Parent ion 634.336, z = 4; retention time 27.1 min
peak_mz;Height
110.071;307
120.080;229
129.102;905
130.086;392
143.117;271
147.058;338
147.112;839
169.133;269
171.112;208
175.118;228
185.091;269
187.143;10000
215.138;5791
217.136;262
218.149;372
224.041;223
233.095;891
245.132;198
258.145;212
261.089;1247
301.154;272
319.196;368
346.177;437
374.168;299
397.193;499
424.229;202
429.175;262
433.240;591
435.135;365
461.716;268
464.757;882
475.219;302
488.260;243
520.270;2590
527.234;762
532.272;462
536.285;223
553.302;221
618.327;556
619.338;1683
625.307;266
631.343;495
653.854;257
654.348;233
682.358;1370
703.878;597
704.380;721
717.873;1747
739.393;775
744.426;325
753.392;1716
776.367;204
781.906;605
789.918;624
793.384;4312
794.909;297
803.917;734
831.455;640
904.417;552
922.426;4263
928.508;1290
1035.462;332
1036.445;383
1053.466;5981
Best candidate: RNSVERPAEPVAGAATPSLVEQQK, secure
Molecular formula: C107H180N34O37
Calculated monoisotopic mass: 2533.3249 Da
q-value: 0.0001
Residues whose order the peaks leave open: R1-E9, P10-V11, E21-Q23
Peak labels:
* 520.270 = b9^2
* 717.873 = b14^2
* 753.392 = b15^2
* 682.358 = b13^2
* 928.508 = y8
* 129.102 = y1-H2O
* 464.757 = y8^2
* 147.112 = y1
* 739.393 = y15-H2O^2
* 803.917 = b16^2
* 831.455 = y7
* 618.327 = b11^2
* 631.343 = y5
* 532.272 = y4
* 130.086 = y1-NH3
* 744.426 = y6
* 794.909 = b16-H2O^2
* 653.854 = b12^2
* 654.348 = int(PSLVEQ)
* 536.285 = b16^3
* 258.145 = y2-NH3

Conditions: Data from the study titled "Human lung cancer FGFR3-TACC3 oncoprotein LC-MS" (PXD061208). Derived from Homo sapiens. The sample: strain: A549; material: cell lysate immunoprecipitate; genotype: FGFR3 overexpression; extract: anti-FLAG immunoprecipitation. The proteins underwent trypsin digestion. Spectra from Orbitrap Exploris 480, fragmentation method HCD.